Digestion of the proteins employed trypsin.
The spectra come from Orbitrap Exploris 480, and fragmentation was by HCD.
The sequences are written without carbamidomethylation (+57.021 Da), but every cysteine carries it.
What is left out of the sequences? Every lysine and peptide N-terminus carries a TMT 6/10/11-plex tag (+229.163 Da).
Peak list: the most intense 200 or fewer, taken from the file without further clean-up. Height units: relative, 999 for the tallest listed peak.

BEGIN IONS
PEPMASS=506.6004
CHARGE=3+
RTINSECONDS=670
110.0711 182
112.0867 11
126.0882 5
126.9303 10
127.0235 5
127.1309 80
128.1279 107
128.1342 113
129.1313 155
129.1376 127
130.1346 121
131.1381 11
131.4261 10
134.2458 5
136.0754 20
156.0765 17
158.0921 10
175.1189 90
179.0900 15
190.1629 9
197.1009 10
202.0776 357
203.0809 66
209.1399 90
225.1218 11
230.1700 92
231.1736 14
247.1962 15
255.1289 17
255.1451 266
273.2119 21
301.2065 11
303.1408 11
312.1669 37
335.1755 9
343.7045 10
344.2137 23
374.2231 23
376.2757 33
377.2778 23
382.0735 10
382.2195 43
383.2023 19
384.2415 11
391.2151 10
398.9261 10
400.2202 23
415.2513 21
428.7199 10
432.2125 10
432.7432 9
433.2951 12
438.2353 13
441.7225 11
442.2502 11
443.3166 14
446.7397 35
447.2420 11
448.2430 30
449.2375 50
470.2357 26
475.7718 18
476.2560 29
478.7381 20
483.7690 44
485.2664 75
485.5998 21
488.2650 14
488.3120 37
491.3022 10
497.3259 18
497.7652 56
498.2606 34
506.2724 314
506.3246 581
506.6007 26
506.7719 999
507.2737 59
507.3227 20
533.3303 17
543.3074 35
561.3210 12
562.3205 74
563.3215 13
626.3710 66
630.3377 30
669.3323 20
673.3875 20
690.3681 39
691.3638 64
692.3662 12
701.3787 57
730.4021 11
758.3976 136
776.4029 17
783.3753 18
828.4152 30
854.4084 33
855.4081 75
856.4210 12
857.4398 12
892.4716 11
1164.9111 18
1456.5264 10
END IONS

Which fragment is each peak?
  110.07 immonium H
  112.09 immonium R-NH3
  127.13 reporter
  128.13 reporter
  128.13 reporter
  129.13 reporter
  129.14 reporter
  130.13 reporter
  131.14 reporter
  158.09 y1-NH3
  175.12 y1
  225.12 y3^2+
  230.17 cleaved tag
  231.17 cleaved tag iso1
  273.21 a1
  301.21 b1
  384.24 b2-CH4SO
  432.21 y3-NH3
  448.24 b2
  449.24 y3
  470.24 y7-H2O^2+
  478.74 b6^2+
  485.27 p-CH4SO^3+
  485.60 p-CH4SO^3+ iso1
  497.33 b3-CH4SO
  506.60 p^3+
  533.33 a3
  561.32 b3
  562.32 y4
  563.32 y4 iso1
  626.37 b4-CH4SO
  690.37 b4
  691.36 y5
  692.37 y5 iso1
  828.42 y6
  892.47 b6-CH4SO

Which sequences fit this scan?
AM[Oxidation]IEHEIHHR
Match confidence: almost certain, 99%

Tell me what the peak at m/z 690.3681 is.
m/z 690.3681 corresponds to b4, i.e. the first 4 residues (AMIE), charge 1+.

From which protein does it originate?
DinB family protein (EG352_01215, A0AAD0YT74, Chryseobacterium indologenes), residues 126 to 135 (other genes whose proteins hold it: 1).

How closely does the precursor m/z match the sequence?
Theoretical m/z 506.5997; mass error +1.4 ppm.

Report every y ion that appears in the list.
y1, y3, y4, y5 and y6.